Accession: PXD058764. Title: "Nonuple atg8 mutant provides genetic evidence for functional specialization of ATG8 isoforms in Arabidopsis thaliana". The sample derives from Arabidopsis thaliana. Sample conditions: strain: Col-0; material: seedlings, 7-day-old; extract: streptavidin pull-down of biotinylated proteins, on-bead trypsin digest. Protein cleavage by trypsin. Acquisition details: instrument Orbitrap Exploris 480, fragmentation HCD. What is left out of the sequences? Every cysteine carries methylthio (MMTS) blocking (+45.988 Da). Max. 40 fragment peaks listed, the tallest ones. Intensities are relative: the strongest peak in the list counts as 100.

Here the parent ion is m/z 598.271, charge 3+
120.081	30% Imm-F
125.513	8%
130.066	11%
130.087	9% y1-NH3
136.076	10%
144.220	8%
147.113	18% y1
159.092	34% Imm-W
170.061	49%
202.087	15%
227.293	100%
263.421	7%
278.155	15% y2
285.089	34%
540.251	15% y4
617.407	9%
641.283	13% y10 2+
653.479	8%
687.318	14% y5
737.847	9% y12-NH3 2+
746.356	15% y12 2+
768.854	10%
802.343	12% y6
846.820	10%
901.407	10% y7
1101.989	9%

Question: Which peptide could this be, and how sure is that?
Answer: WDPLHQDVDFFDMK
Certainty: 0.99

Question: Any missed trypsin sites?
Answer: No site was missed.